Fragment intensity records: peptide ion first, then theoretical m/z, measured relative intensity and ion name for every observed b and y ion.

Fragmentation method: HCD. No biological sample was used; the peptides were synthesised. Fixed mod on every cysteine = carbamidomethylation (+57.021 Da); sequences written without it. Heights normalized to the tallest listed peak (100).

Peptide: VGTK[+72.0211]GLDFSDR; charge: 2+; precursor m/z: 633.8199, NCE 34
{809.379, 100.0} [y7]
{524.246, 31.9} [y4]
{175.119, 30.1} [y1]
{639.273, 25.6} [y5]
{1009.495, 21.9} [y8]
{752.357, 17.1} [y6]
{1167.564, 14.1} [y10]
{505.251, 9.2} [y8++]
{157.097, 8.8} [b2]
{377.178, 8.6} [y3]
{258.145, 7.7} [b3]
{1110.543, 5.8} [y9]
{546.764, 4.4} [b10++]
{555.775, 4.1} [y9++]
{290.146, 1.7} [y2]

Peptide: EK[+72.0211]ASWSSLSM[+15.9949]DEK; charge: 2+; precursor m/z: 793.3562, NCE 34
{912.398, 100.0} [y8]
{330.166, 70.8} [b2]
{625.250, 59.5} [y5]
{1185.509, 59.5} [y10]
{1256.546, 53.8} [y11]
{825.366, 42.5} [y7]
{1098.477, 34.5} [y9]
{401.203, 27.4} [b3]
{538.218, 23.0} [y4]
{738.334, 22.5} [y6]
{276.155, 17.9} [y2]
{147.113, 16.5} [y1]
{391.182, 15.6} [y3]

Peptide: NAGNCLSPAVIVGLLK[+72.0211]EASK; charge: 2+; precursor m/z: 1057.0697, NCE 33
{1396.841, 100.0} [y13]
{917.530, 57.1} [y8]
{1483.873, 47.4} [y14]
{1129.683, 38.0} [y10]
{1016.599, 34.3} [y9]
{634.341, 28.8} [y5]
{747.425, 25.7} [y6]
{186.087, 21.3} [b2]
{357.152, 19.8} [b4]
{434.225, 15.9} [y4]
{1228.751, 13.6} [y11]
{243.109, 10.2} [b3]
{305.182, 10.1} [y3]
{1596.957, 10.0} [y15]
{860.509, 8.7} [y7]
{1299.788, 7.4} [y12]
{234.145, 6.4} [y2]
{147.113, 3.7} [y1]

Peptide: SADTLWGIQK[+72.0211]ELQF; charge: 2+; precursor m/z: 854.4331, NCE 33
{375.151, 100.0} [b4]
{488.235, 98.7} [b5]
{294.145, 75.5} [y2]
{159.076, 72.8} [b2]
{166.086, 70.7} [y1]
{274.103, 67.0} [b3]
{731.336, 64.5} [b7]
{674.314, 41.9} [b6]
{844.420, 41.6} [b8]
{972.479, 23.1} [b9]
{1172.595, 22.9} [b10]
{1301.637, 22.7} [b11]
{864.446, 21.3} [y6]
{407.229, 15.7} [y3]
{1220.631, 15.0} [y9]
{977.530, 13.0} [y7]

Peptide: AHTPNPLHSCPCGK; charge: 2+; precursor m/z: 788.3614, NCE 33
{209.103, 100.0} [b2]
{1266.572, 86.6} [y11]
{310.151, 81.6} [b3]
{461.218, 38.3} [y4]
{1055.476, 31.1} [y9]
{633.790, 20.6} [y11++]
{845.339, 17.6} [y7]
{684.313, 16.6} [y12++]

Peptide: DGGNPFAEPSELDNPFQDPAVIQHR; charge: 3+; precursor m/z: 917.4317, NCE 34
{820.479, 100.0} [y7]
{1307.686, 30.7} [y11]
{935.506, 24.1} [y8]
{175.119, 18.5} [y1]
{553.320, 17.2} [y4]
{1063.564, 16.7} [y9]
{440.236, 15.5} [y3]
{230.077, 12.0} [b3]
{344.120, 10.6} [b4]
{173.056, 10.0} [b2]
{981.987, 9.1} [y17++]
{652.389, 8.8} [y5]
{312.178, 8.1} [y2]
{1210.633, 7.3} [y10]
{1421.728, 7.1} [y12]
{788.321, 6.2} [b8]
{723.426, 5.9} [y6]
{654.346, 5.7} [y11++]
{410.743, 5.1} [y7++]
{1536.755, 4.9} [y13]
{441.173, 2.9} [b5]
{1204.088, 2.7} [y21++]
{659.278, 2.7} [b7]
{588.241, 2.5} [b6]
{1962.967, 2.3} [y17]
{1649.839, 2.3} [y14]
{889.945, 1.2} [y15++]
{711.368, 1.1} [y12++]

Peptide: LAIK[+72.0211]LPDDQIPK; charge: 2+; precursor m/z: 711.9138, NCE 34
{812.415, 100.0} [y7]
{925.499, 48.5} [y8]
{244.166, 40.1} [y2]
{498.329, 32.4} [b4]
{185.128, 27.7} [b2]
{1125.615, 19.7} [y9]
{147.113, 13.5} [y1]
{298.213, 12.4} [b3]
{600.335, 10.7} [y5]
{485.308, 8.2} [y4]
{1238.699, 6.8} [y10]
{611.413, 5.4} [b5]
{357.250, 4.9} [y3]
{406.711, 3.6} [y7++]

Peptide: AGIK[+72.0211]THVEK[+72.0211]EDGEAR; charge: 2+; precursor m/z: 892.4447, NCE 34
{828.415, 100.0} [y13++]
{432.220, 44.7} [y4]
{1342.623, 44.1} [y11]
{1005.448, 41.0} [y8]
{1241.576, 40.9} [y10]
{1104.517, 39.1} [y9]
{175.119, 36.5} [y1]
{876.406, 30.9} [y7]
{246.156, 27.8} [y2]
{621.291, 16.2} [y10++]
{779.441, 14.2} [b7]
{771.873, 13.4} [y12++]
{547.247, 13.1} [y5]
{680.373, 12.8} [b6]
{442.266, 10.7} [b4]
{671.815, 9.8} [y11++]
{242.150, 8.5} [b3]
{1352.669, 7.3} [b11]
{676.290, 6.3} [y6]
{543.314, 4.4} [b5]
{1542.739, 4.3} [y12]
{908.484, 4.1} [b8]

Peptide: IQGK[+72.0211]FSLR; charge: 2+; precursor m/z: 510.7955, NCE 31
{779.441, 100.0} [y6]
{522.303, 34.7} [y4]
{175.119, 23.9} [y1]
{242.150, 19.7} [b2]
{375.235, 14.0} [y3]
{722.420, 10.3} [y5]
{288.203, 8.9} [y2]
{390.224, 5.1} [y6++]
{299.171, 4.8} [b3]
{499.287, 4.7} [b4]
{361.713, 3.7} [y5++]
{646.356, 1.9} [b5]
{733.388, 0.7} [b6]
{367.198, 0.4} [b6++]
{250.147, 0.3} [b4++]

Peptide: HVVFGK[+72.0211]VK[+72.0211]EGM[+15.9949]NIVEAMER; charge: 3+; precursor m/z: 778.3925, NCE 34
{734.350, 100.0} [y6]
{740.409, 62.4} [b6]
{839.477, 60.4} [b7]
{635.282, 41.6} [y5]
{506.239, 32.2} [y4]
{175.119, 31.7} [y1]
{237.135, 31.0} [b2]
{961.477, 30.8} [y8]
{336.203, 23.9} [b3]
{1039.594, 23.1} [b8]
{1165.534, 20.7} [y10]
{1168.636, 18.2} [b9]
{847.434, 17.0} [y7]
{1294.577, 16.3} [y11]
{483.271, 12.9} [b4]
{1225.658, 11.4} [b10]
{540.293, 8.8} [b5]
{304.162, 8.7} [y2]
{435.202, 8.1} [y3]
{613.332, 7.0} [b10++]
{1494.693, 5.4} [y12]
{1108.513, 4.1} [y9]
{370.708, 3.9} [b6++]
{914.469, 3.9} [b15++]
{800.414, 3.9} [b13++]
{1486.736, 3.6} [b12]
{520.300, 3.5} [b8++]
{1372.693, 1.8} [b11]
{584.822, 1.8} [b9++]

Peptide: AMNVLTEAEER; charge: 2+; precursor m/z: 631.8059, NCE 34
{847.416, 100.0} [y7]
{734.332, 78.9} [y6]
{317.128, 44.9} [b3]
{1060.527, 32.8} [y9]
{946.484, 23.4} [y8]
{203.085, 22.4} [b2]
{504.241, 17.3} [y4]
{175.119, 16.4} [y1]
{633.284, 15.7} [y5]
{304.162, 13.5} [y2]
{416.196, 9.9} [b4]
{433.204, 3.5} [y3]
{830.408, 2.4} [b8]
{529.280, 1.4} [b5]
{424.211, 0.6} [y7++]

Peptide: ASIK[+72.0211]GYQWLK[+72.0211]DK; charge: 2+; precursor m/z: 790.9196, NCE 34
{272.160, 100.0} [b3]
{462.256, 37.2} [y3]
{717.867, 11.4} [b11++]
{1109.563, 9.9} [y8]
{147.113, 9.0} [y1]
{575.340, 7.7} [y4]
{262.140, 5.9} [y2]
{1052.541, 3.6} [y7]
{889.478, 2.8} [y6]
{159.076, 2.4} [b2]
{472.277, 2.0} [b4]

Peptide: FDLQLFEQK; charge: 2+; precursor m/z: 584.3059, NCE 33
{147.113, 100.0} [y1]
{263.103, 84.3} [b2]
{664.366, 74.3} [y5]
{905.509, 50.0} [y7]
{551.282, 49.6} [y4]
{792.425, 42.1} [y6]
{1020.536, 41.6} [y8]
{275.171, 39.2} [y2]

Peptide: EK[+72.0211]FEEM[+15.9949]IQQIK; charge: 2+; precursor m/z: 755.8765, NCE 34
{147.113, 100.0} [y1]
{330.166, 52.7} [b2]
{1181.587, 41.9} [y9]
{260.197, 40.9} [y2]
{882.355, 34.8} [b6]
{1034.519, 32.2} [y8]
{905.476, 28.4} [y7]
{516.314, 25.3} [y4]
{629.398, 24.7} [y5]
{388.255, 19.2} [y3]
{776.433, 18.2} [y6]
{477.234, 14.9} [b3]
{606.277, 4.0} [b4]
{453.242, 3.1} [y7++]
{368.163, 2.6} [b5++]
{995.439, 2.6} [b7]